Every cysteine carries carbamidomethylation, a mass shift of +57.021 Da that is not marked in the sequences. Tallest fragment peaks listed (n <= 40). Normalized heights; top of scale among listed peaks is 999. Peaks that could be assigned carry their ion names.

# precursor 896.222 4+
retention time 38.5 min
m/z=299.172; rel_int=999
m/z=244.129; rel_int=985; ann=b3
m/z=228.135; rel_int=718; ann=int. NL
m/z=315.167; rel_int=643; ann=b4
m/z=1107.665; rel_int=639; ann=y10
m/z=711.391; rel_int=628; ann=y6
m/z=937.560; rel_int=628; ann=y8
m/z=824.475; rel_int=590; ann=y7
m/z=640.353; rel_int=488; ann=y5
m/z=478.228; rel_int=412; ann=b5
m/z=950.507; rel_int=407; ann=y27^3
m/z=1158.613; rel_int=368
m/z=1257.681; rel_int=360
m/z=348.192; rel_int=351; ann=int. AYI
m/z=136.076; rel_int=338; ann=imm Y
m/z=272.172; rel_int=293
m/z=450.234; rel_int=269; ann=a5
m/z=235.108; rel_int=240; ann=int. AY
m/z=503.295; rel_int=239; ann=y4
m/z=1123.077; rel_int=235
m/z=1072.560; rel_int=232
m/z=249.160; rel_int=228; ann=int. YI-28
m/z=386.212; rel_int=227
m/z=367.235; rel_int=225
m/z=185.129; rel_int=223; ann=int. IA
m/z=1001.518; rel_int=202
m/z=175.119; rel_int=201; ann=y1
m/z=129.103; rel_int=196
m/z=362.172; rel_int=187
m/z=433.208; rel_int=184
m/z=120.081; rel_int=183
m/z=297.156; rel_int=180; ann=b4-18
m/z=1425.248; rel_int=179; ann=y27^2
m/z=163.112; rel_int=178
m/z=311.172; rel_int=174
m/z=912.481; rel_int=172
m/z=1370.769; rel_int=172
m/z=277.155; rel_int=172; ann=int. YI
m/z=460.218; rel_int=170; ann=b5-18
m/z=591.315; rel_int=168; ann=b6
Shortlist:
1. SGVAYIAAPSGSAADKVVIEACDELGIILAHTNLR - fairly high
Modified residues: only the fixed ones; Monoisotopic mass: 3580.8559 Da; Matched intensity: 66%; From protein: Bifunctional purine biosynthesis protein ATIC (ATIC, P31939); Location: 554-588

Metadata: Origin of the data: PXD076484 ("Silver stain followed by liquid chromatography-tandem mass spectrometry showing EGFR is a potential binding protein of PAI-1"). The sample was taken from Homo sapiens. The sample: strain: Panc-1; material: pancreatic ductal adenocarcinoma cells; treatment: pull-down with bait Flag-PAI-1; extract: anti-Flag immunoprecipitate. Protease: trypsin. Precursors were fragmented using HCD; instrument: Q Exactive Plus.